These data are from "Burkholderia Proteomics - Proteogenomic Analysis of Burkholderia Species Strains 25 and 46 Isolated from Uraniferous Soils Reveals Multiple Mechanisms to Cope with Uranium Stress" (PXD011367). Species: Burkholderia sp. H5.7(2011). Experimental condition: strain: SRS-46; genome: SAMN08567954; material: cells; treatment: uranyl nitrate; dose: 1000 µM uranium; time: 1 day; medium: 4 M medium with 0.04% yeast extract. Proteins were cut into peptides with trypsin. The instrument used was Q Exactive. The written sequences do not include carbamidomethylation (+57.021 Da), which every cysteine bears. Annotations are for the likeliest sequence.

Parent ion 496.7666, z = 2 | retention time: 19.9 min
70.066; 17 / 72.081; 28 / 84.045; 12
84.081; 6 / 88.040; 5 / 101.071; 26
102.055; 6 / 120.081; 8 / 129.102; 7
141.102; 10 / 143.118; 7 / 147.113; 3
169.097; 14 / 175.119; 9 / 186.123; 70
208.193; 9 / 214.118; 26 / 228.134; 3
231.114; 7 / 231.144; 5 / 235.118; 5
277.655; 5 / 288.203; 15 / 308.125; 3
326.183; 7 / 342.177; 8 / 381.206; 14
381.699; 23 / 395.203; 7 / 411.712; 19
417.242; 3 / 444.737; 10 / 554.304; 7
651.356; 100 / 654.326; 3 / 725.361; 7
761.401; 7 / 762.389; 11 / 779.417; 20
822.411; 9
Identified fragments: y1 at 175.12, y2 at 288.20, y3 at 417.24, y4 at 554.30, y4++ at 277.66, y5 at 651.36, y5++ at 326.18, y6 at 779.42, b2 at 214.12, b3 at 342.18, y6-H2O at 761.40, y6-NH3 at 762.39, y6-H2O++ at 381.21, y6-NH3++ at 381.70, a2 at 186.12, int(VQ) at 228.13, int(PH) at 235.12, imm. P at 70.07, imm. V at 72.08, imm. E-H2O at 84.05, imm. Q at 101.07, imm. E at 102.06
Proposed sequence: NVQPHELR
How sure: firm, 99%
Modified residues: none
Calculated monoisotopic mass: 991.5199 Da
Share of listed intensity explained: 75%
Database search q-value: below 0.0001
Observed mass: 991.519 Da